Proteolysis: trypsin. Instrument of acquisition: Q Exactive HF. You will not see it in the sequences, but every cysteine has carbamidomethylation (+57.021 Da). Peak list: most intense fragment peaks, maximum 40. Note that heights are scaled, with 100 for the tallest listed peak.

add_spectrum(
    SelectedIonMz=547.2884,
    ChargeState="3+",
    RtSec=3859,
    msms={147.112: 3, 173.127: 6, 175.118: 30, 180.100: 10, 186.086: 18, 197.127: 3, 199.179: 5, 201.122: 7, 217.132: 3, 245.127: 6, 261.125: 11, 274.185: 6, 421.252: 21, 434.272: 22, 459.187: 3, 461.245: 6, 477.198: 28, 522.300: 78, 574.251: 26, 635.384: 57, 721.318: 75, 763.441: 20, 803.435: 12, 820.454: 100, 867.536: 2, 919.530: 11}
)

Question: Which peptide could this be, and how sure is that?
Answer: LM[+15.9949]TDPFVGQLTFVR
Match confidence: 99%
Other candidates: none found

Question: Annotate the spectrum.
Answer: 175.118 [y1] | 186.086 [GQ internal] | 197.127 [b2-CH4SO] | 217.132 [PF-CO internal] | 245.127 [PF internal] | 261.125 [b2] | 274.185 [y2] | 421.252 [y3] | 459.187 [b4-H2O] | 477.198 [b4] | 522.300 [y4] | 574.251 [b5] | 635.384 [y5] | 721.318 [b6] | 763.441 [y6] | 803.435 [y7-NH3] | 820.454 [y7] | 919.530 [y8]

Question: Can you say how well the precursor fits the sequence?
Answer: By calculation the m/z is 547.2886, which means an error of -0.4 ppm.